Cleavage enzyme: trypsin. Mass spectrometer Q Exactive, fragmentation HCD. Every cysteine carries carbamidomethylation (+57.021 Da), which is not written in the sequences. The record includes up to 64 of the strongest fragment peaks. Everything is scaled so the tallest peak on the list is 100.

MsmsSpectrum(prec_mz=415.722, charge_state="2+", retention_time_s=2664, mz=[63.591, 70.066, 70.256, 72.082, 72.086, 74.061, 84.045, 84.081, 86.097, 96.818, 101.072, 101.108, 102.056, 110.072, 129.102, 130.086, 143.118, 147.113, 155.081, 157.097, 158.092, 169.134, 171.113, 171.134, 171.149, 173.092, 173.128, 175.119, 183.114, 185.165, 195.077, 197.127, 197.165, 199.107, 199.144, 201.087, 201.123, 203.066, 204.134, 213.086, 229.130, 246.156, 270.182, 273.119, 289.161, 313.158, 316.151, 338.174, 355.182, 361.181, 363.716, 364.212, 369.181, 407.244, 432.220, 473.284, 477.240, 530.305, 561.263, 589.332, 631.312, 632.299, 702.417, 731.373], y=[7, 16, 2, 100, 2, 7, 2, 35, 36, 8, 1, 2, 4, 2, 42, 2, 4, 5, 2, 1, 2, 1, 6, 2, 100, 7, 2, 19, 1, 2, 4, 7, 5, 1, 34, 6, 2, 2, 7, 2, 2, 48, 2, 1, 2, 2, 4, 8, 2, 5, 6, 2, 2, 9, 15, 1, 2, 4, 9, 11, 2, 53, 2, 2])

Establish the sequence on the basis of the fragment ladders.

The uncharged mass of the precursor at m/z 415.722 (2+) is 829.429 Da.

y ladder, read from the C-terminal end, beginning with water plus a proton (19.018):
y1 175.119: +156.101 = R
y2 246.156: +71.037 = A
y3 361.181: +115.025 = D
y4 432.220: +71.039 = A
y5 561.263: +129.043 = perhaps E
y6 632.299: +71.036 = A
y7 731.373: +99.074 = V
How far from the last y ion to MH+? 99.06 = V

b ladder, starting at 1.007 for a proton, read from the N-terminus:
b2 199.144: +198.137 = perhaps V + V
b3 270.182: +71.038 = A

Partial sequence: VVA[gap 129.043]ADAR.

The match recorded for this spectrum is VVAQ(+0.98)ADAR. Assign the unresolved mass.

129.043 Da is Q(+0.98), whose residues add up to 129.043.
The peptide's calculated mass is 829.429 Da.

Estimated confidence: 0.99
Fragment assignments: 175.119: y1, 246.156: y2, 361.181: y3, 432.220: y4, 561.263: y5, 632.299: y6, 731.373: y7, 199.144: b2, 270.182: b3, 158.092: y1-NH3, 229.130: y2-NH3, 171.149: a2, 143.118: internal-VA-CO, 171.113: internal-VA, 173.092: internal-AQ(+0.98)-CO, 201.087: internal-AQ(+0.98), 72.082: imm V